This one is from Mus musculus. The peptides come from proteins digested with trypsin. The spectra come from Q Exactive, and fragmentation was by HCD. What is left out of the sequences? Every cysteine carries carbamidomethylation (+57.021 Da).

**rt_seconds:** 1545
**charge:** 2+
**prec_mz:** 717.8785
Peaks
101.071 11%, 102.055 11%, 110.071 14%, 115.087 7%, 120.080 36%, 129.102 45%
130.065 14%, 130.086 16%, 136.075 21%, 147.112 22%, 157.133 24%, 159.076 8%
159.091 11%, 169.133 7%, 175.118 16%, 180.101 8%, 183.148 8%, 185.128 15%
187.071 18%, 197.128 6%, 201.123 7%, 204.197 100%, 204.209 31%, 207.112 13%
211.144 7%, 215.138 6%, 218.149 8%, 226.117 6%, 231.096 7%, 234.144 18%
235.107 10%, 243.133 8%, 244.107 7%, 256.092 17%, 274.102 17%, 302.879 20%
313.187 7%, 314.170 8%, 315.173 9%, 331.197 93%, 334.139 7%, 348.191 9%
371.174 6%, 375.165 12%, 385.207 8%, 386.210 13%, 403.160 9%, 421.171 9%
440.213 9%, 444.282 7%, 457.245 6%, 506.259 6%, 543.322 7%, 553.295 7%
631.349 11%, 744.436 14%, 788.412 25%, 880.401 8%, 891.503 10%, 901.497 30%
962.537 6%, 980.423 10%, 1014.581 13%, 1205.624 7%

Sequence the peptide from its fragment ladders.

Precursor m/z 717.8785 at 2+ works out to 1433.742 Da neutral mass.

y series (read from the C-terminus; start 19.018, water plus a proton):
y1 147.112: +128.094 = K
y2 234.144: +87.032 = S
y3 331.197: +97.053 = P
y4 444.282: +113.085 = L/I
y? 788.412: +344.130 = residues left unassigned
y? 901.497: +113.085 = L/I
y? 1014.581: +113.084 = L/I
Subtract the last y ion from the whole peptide (MH+): 420.17 = residues left unassigned

The b series is read from the N-terminus and starts from a proton (1.007):
b? 187.071: +186.064 = a gap that could be W, or A + D, or E + G
b? 274.102: +87.031 = S
b? 421.171: +147.069 = F

So far the sequence reads <gap 186.064>SFLL<gap 344.130>LPSK, with masses in place of the unread parts. L = Leu or Ile.

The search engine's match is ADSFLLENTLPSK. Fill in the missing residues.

The gap of 186.064 is AD, calculated 186.064.
The gap of 344.130 is ENT, calculated 344.133.
Total: 1433.740 Da calculated, 1433.742 Da from the precursor.

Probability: 0.99
Ions assigned:
y1+ 147.112
y2+ 234.144
y3+ 331.197
y4+ 444.282
y7+ 788.412
y8+ 901.497
y9+ 1014.581
b2+ 187.071
b3+ 274.102
b4+ 421.171
y1-H2O+ 129.102
y1-NH3+ 130.086
y3-H2O+ 313.187
y3-NH3+ 314.170
b3-H2O+ 256.092
b4-H2O+ 403.160
a2+ 159.076
internal-SFL 348.191
imm E 102.055
imm F 120.080